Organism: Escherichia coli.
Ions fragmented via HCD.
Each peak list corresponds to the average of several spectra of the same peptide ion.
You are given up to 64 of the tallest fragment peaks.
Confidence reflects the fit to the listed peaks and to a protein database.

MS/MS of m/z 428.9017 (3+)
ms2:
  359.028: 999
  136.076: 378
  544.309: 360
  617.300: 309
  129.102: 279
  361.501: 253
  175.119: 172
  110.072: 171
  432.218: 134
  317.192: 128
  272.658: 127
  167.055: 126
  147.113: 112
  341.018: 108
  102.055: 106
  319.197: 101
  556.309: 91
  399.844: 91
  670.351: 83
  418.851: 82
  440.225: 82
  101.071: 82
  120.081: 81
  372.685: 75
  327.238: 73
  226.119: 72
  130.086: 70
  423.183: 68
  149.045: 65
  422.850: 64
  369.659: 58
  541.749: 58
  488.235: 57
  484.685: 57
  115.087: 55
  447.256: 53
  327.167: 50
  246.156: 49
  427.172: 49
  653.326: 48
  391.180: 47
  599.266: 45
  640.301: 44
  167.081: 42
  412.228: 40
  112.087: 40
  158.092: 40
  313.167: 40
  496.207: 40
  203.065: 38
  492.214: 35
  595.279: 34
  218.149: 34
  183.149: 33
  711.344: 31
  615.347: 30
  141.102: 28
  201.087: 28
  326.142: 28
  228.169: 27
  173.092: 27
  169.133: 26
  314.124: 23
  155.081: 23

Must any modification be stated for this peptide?
No, none to report.

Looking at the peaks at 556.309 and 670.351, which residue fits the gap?
The step is 114.042; asparagine (N) has residue mass 114.043 and matches it.

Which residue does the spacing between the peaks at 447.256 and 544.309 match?
A gap of 97.053 fits proline (P), residue mass 97.053.

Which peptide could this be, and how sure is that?
KVVNDNAPQTAK
Est. probability: 0.99

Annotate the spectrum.
101.071: imm. Q, 129.102: y1-H2O, 130.086: y1-NH3, 147.113: y1, 218.149: y2, 228.169: b2, 272.658: y5^2+, 319.197: y3, 327.167: b6-NH3^2+, 327.238: b3, 447.256: y4, 544.309: y5, 556.309: b5, 615.347: y6, 653.326: b6-NH3, 670.351: b6

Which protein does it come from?
Cell division protein FtsZ (ftsZ, P0A9A6), residues 356 to 367.

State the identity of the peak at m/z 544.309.
m/z 544.309 is assigned as y5, that is, the last 5 residues (PQTAK), charge 1+.